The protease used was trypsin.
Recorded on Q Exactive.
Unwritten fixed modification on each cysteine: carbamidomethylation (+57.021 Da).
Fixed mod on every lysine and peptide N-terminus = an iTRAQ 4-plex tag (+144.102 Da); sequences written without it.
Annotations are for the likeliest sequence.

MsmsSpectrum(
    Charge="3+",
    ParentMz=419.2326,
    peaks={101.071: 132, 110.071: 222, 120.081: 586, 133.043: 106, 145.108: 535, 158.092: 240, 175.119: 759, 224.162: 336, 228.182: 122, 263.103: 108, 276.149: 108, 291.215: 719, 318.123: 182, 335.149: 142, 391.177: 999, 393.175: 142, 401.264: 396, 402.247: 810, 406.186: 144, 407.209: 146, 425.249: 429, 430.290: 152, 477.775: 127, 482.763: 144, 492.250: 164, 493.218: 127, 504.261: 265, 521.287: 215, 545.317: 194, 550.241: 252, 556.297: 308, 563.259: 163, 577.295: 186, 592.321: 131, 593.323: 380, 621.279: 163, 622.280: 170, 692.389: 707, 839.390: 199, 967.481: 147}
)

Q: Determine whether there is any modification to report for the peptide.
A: Modifications to report: none.

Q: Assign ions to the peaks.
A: 291.215 y1, 224.162 y2++, 425.249 y6++, 482.763 y7++, 407.209 b2, 430.290 y2-NH3, 545.317 y3-NH3, 563.259 b4-H2O, 120.081 immonium F, 145.108 whole tag

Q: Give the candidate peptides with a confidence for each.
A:
- FDSSLDRK (near certain)

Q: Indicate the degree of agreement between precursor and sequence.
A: That is an error of -4.1 ppm, since the calculated m/z is 419.2343.

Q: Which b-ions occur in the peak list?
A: b2.

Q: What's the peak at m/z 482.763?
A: At m/z 482.763 the ion is y7++, which denotes the last 7 residues (DSSLDRK), charge 2+.